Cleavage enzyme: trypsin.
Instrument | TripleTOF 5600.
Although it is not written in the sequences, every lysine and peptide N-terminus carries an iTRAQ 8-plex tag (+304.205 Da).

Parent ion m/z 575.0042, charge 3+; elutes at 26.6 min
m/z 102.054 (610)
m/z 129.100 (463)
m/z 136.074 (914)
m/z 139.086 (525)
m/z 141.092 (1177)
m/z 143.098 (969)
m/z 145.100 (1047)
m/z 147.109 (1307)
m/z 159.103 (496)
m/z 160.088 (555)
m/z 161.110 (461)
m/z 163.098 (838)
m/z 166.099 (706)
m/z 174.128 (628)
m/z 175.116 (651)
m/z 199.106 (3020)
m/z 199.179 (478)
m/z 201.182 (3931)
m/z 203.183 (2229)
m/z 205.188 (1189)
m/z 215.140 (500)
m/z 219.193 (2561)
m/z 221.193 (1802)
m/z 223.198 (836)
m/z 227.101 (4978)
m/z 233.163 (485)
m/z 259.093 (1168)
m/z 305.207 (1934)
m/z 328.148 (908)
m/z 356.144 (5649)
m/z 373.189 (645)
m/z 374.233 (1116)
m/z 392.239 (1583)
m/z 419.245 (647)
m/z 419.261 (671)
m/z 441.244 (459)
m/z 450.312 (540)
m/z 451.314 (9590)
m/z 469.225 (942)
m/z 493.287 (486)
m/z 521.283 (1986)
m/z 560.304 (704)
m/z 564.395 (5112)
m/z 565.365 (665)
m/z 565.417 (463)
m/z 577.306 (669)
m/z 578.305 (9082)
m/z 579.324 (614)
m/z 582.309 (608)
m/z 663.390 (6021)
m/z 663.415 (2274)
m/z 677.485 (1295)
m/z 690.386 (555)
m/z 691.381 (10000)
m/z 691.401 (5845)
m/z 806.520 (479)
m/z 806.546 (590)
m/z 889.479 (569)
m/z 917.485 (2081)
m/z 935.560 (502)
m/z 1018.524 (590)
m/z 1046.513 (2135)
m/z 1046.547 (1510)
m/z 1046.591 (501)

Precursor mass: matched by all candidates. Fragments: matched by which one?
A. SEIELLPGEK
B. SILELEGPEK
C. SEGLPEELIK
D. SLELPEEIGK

C

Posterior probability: 0.99
Matched peaks: 451.314 y1, 564.395 y2, 677.485 y3, 806.520 y4, 935.560 y5, 392.239 b1, 521.283 b2, 578.305 b3, 691.401 b4, 917.485 b6, 1046.547 b7, 560.304 b3-H2O, 493.287 a2, 663.390 a4, 1018.524 a7, 356.144 int PEE, 469.225 int LPEE, 582.309 int PEELI, 102.054 E immonium